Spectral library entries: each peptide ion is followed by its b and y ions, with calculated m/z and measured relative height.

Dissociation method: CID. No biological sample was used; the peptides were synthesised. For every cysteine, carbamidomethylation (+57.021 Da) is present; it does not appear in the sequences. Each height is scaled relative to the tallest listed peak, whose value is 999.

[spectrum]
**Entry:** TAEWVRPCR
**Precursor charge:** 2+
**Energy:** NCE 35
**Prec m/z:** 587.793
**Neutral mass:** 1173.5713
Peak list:
173.092 : 52 <b2>
175.119 : 42 <y1>
294.655 : 19 <y4^2>
302.135 : 96 <b3>
335.150 : 24 <y2>
344.190 : 35 <y5^2>
372.195 : 32 <b6^2>
420.722 : 62 <b7^2>
432.202 : 575 <y3>
437.229 : 999 <y6^2>
488.214 : 114 <b4>
501.751 : 176 <y7^2>
537.269 : 142 <y8^2>
587.282 : 2 <b5>
588.303 : 2 <y4>
687.372 : 54 <y5>
743.383 : 314 <b6>
840.436 : 13 <b7>
873.451 : 30 <y6>
1000.467 : 139 <b8>
1002.494 : 20 <y7>
1073.531 : 2 <y8>

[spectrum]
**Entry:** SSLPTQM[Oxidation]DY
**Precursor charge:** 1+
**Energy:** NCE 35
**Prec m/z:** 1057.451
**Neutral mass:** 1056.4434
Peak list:
297.108 : 1 <y2>
385.208 : 1 <b4>
444.144 : 12 <y3>
486.256 : 1 <b5>
572.202 : 28 <y4>
614.314 : 26 <b6>
673.250 : 11 <y5>
761.350 : 27 <b7>
770.303 : 999 <y6>
876.377 : 52 <b8>
883.387 : 166 <y7>
970.419 : 2 <y8>

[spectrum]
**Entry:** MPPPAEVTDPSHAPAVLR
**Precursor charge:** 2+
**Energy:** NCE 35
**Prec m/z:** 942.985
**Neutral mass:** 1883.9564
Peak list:
288.203 : 3 <y2>
326.153 : 18 <b3>
387.271 : 1 <y3>
423.206 : 1 <b4>
458.309 : 1 <y4>
474.275 : 4 <y9^2>
494.243 : 15 <b5>
531.788 : 2 <y10^2>
555.361 : 69 <y5>
623.286 : 22 <b6>
626.398 : 49 <y6>
630.290 : 1 <b12^2>
696.367 : 2 <y13^2>
722.354 : 47 <b7>
731.886 : 9 <y14^2>
763.457 : 18 <y7>
780.412 : 34 <y15^2>
799.388 : 10 <b16^2>
823.402 : 19 <b8>
828.939 : 999 <y16^2>
850.489 : 7 <y8>
855.930 : 3 <b17^2>
877.465 : 245 <y17^2>
947.542 : 336 <y9>
1062.569 : 48 <y10>
1122.514 : 4 <b11>
1163.617 : 100 <y11>
1259.573 : 32 <b12>
1262.685 : 68 <y12>
1330.610 : 67 <b13>
1391.728 : 21 <y13>
1427.662 : 1 <b14>
1462.765 : 14 <y14>
1498.699 : 1 <b15>
1559.818 : 80 <y15>
1597.768 : 14 <b16>
1656.870 : 235 <y16>
1710.852 : 22 <b17>
1753.923 : 1 <y17>

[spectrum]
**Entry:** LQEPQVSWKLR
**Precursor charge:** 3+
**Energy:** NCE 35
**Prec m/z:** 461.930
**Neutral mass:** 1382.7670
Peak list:
175.119 : 3 <y1>
242.150 : 216 <b2>
288.203 : 6 <y2>
301.692 : 5 <y4^2>
345.208 : 14 <y5^2>
371.193 : 89 <b3>
394.742 : 6 <y6^2>
416.298 : 8 <y3>
468.245 : 1 <b4>
507.298 : 454 <y8^2>
548.793 : 1 <b9^2>
571.819 : 999 <y9^2>
596.304 : 8 <b5>
602.377 : 8 <y4>
605.335 : 1 <b10^2>
635.849 : 162 <y10^2>
689.409 : 16 <y5>
695.372 : 7 <b6>
782.404 : 1 <b7>
788.478 : 7 <y6>
916.536 : 1 <y7>
968.484 : 3 <b8>
1013.589 : 2 <y8>
1096.579 : 1 <b9>

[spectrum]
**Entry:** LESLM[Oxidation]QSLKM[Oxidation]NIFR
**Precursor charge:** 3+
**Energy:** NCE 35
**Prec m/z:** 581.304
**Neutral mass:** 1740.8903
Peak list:
175.119 : 2 <y1>
218.139 : 1 <y3^2>
243.134 : 81 <b2>
275.161 : 1 <y4^2>
322.187 : 9 <y2>
330.166 : 8 <b3>
348.679 : 3 <y5^2>
412.726 : 16 <y6^2>
435.271 : 4 <y3>
443.250 : 2 <b4>
469.268 : 9 <y7^2>
512.784 : 11 <y8^2>
523.781 : 4 <b9^2>
549.314 : 13 <y4>
576.813 : 1 <y9^2>
590.285 : 1 <b5>
650.331 : 50 <y10^2>
654.320 : 5 <b11^2>
696.350 : 12 <y5>
706.873 : 55 <y11^2>
710.862 : 11 <b12^2>
718.344 : 74 <b6>
750.389 : 999 <y12^2>
784.397 : 12 <b13^2>
814.910 : 116 <y13^2>
824.445 : 4 <y6>
918.460 : 4 <b8>
937.529 : 1 <y7>
1024.561 : 1 <y8>
1046.555 : 1 <b9>
1152.619 : 1 <y9>
1193.590 : 1 <b10>
1412.739 : 1 <y11>

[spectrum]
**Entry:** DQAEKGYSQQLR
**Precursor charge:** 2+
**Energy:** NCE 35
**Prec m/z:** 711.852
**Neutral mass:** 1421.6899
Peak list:
244.093 : 115 <b2>
288.203 : 18 <y2>
315.130 : 96 <b3>
315.148 : 96 <b6^2>
416.262 : 50 <y3>
426.222 : 16 <y7^2>
440.196 : 5 <b8^2>
444.173 : 76 <b4>
490.270 : 141 <y8^2>
504.225 : 2 <b9^2>
544.320 : 46 <y4>
554.791 : 41 <y9^2>
568.254 : 5 <b10^2>
572.267 : 22 <b5>
590.309 : 228 <y10^2>
624.796 : 2 <b11^2>
629.289 : 36 <b6>
631.352 : 203 <y5>
654.339 : 477 <y11^2>
792.352 : 42 <b7>
794.416 : 158 <y6>
851.437 : 999 <y7>
879.384 : 10 <b8>
979.532 : 330 <y8>
1007.443 : 10 <b9>
1108.575 : 118 <y9>
1135.501 : 9 <b10>
1179.612 : 82 <y10>
1248.585 : 23 <b11>
1307.670 : 1 <y11>

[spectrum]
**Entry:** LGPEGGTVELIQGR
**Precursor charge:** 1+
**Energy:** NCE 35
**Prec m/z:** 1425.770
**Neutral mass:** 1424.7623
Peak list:
473.283 : 14 <y4>
511.251 : 14 <b6>
586.367 : 264 <y5>
711.367 : 15 <b8>
715.410 : 22 <y6>
814.478 : 40 <y7>
840.410 : 30 <b9>
915.526 : 34 <y8>
953.494 : 61 <b10>
972.547 : 56 <y9>
1029.569 : 999 <y10>
1066.578 : 35 <b11>
1158.611 : 32 <y11>
1194.636 : 30 <b12>
1251.658 : 13 <b13>
1255.664 : 185 <y12>
1312.686 : 74 <y13>

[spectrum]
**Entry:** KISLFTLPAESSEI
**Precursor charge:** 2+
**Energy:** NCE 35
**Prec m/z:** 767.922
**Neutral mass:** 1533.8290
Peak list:
242.186 : 3 <b2>
261.145 : 6 <y2>
329.218 : 7 <b3>
348.177 : 10 <y3>
402.255 : 3 <b7^2>
435.209 : 32 <y4>
442.302 : 42 <b4>
486.300 : 14 <b9^2>
564.251 : 35 <y5>
589.371 : 82 <b5>
594.337 : 28 <b11^2>
635.288 : 22 <y6>
637.853 : 49 <b12^2>
690.419 : 119 <b6>
702.374 : 234 <b13^2>
732.341 : 999 <y7>
803.503 : 939 <b7>
845.425 : 111 <y8>
900.555 : 19 <b8>
946.473 : 78 <y9>
971.592 : 54 <b9>
1093.541 : 54 <y10>
1100.635 : 86 <b10>
1187.667 : 42 <b11>
1206.625 : 18 <y11>
1274.699 : 44 <b12>
1293.657 : 19 <y12>
1403.742 : 7 <b13>

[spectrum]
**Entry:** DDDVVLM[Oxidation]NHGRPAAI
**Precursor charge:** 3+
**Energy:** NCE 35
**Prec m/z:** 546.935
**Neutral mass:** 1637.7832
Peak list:
203.139 : 22 <y2>
231.061 : 65 <b2>
274.176 : 6 <y3>
346.088 : 125 <b3>
361.209 : 7 <y7^2>
371.229 : 11 <y4>
418.230 : 38 <y8^2>
445.157 : 167 <b4>
491.748 : 96 <y9^2>
527.330 : 21 <y5>
528.227 : 5 <b9^2>
556.737 : 1 <b10^2>
584.352 : 22 <y6>
597.824 : 999 <y11^2>
634.788 : 3 <b11^2>
647.358 : 270 <y12^2>
657.309 : 20 <b6>
704.872 : 556 <y13^2>
721.410 : 9 <y7>
754.352 : 49 <b14^2>
762.385 : 7 <y14^2>
804.344 : 3 <b7>
835.453 : 13 <y8>

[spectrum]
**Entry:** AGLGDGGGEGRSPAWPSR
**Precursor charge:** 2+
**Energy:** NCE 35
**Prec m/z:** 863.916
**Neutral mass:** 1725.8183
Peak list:
262.151 : 2 <y2>
299.171 : 5 <b4>
359.204 : 63 <y3>
414.198 : 9 <b5>
464.218 : 2 <b11^2>
471.220 : 4 <b6>
507.267 : 71 <y9^2>
507.734 : 71 <b12^2>
528.241 : 12 <b7>
545.283 : 27 <y4>
556.260 : 4 <b13^2>
571.789 : 8 <y10^2>
585.263 : 7 <b8>
600.299 : 10 <y11^2>
616.320 : 3 <y5>
628.810 : 7 <y12^2>
657.321 : 999 <y13^2>
713.373 : 91 <y6>
714.305 : 48 <b9>
733.345 : 8 <b16^2>
743.345 : 8 <y15^2>
771.327 : 15 <b10>
799.887 : 46 <y16^2>
800.405 : 106 <y7>
828.398 : 32 <y17^2>
927.428 : 32 <b11>
956.506 : 20 <y8>
1013.528 : 50 <y9>
1014.460 : 42 <b12>
1111.513 : 8 <b13>
1142.570 : 4 <y10>
1182.550 : 35 <b14>
1199.592 : 3 <y11>
1256.613 : 4 <y12>
1313.635 : 4 <y13>
1368.629 : 80 <b15>
1465.682 : 4 <b16>
1485.683 : 2 <y15>
1552.714 : 22 <b17>

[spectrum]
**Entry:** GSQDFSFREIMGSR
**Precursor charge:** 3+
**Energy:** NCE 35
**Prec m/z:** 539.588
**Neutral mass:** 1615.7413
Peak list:
175.119 : 23 <y1>
225.610 : 38 <y4^2>
262.151 : 35 <y2>
273.119 : 27 <b3>
282.152 : 18 <y5^2>
319.172 : 288 <y3>
346.673 : 18 <y6^2>
388.146 : 94 <b4>
424.724 : 136 <y7^2>
450.213 : 827 <y4>
463.212 : 195 <b8^2>
498.258 : 194 <y8^2>
527.733 : 510 <b9^2>
535.215 : 49 <b5>
563.297 : 138 <y5>
584.275 : 832 <b10^2>
615.308 : 460 <y10^2>
622.247 : 81 <b6>
649.795 : 343 <b11^2>
672.822 : 999 <y11^2>
678.306 : 69 <b12^2>
692.340 : 163 <y6>
721.822 : 19 <b13^2>
736.851 : 433 <y12^2>
769.315 : 26 <b7>
780.367 : 19 <y13^2>
848.441 : 11 <y7>
925.416 : 12 <b8>
995.509 : 3 <y8>
1054.459 : 37 <b9>
1167.543 : 30 <b10>

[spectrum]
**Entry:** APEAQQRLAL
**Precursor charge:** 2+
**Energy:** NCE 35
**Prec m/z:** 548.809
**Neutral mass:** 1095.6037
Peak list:
169.097 : 24 <b2>
203.139 : 54 <y2>
298.140 : 121 <b3>
316.223 : 15 <y3>
364.724 : 8 <y6^2>
369.177 : 50 <b4>
391.201 : 62 <b7^2>
400.243 : 4 <y7^2>
447.743 : 441 <b8^2>
464.764 : 16 <y8^2>
472.324 : 114 <y4>
483.262 : 999 <b9^2>
497.235 : 79 <b5>
513.291 : 578 <y9^2>
600.383 : 171 <y5>
625.294 : 40 <b6>
728.441 : 151 <y6>
781.395 : 74 <b7>
799.478 : 182 <y7>
894.479 : 120 <b8>
928.521 : 119 <y8>
965.516 : 32 <b9>
1025.574 : 4 <y9>

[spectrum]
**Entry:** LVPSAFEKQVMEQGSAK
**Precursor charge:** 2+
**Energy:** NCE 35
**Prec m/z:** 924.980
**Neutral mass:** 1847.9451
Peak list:
305.182 : 2 <y3>
310.213 : 1 <b3>
362.203 : 7 <y4>
397.245 : 1 <b4>
425.210 : 1 <y8^2>
468.282 : 4 <b5>
489.240 : 1 <y9^2>
490.262 : 18 <y5>
550.311 : 1 <b10^2>
553.287 : 1 <y10^2>
615.350 : 8 <b6>
617.808 : 3 <y11^2>
619.305 : 22 <y6>
680.352 : 2 <b12^2>
691.343 : 9 <y12^2>
726.861 : 10 <y13^2>
744.382 : 11 <b13^2>
744.393 : 11 <b7>
750.345 : 43 <y7>
770.377 : 14 <y14^2>
772.893 : 3 <b14^2>
816.409 : 1 <b15^2>
818.904 : 999 <y15^2>
849.413 : 37 <y8>
872.488 : 9 <b8>
977.472 : 47 <y9>
1000.546 : 11 <b9>
1099.615 : 19 <b10>
1105.567 : 43 <y10>
1230.655 : 9 <b11>
1234.610 : 28 <y11>
1359.698 : 16 <b12>
1381.678 : 27 <y12>
1452.715 : 5 <y13>
1487.756 : 5 <b13>
1539.747 : 5 <y14>
1544.778 : 3 <b14>
1631.810 : 2 <b15>
1636.800 : 22 <y15>
1702.847 : 2 <b16>
1735.868 : 1 <y16>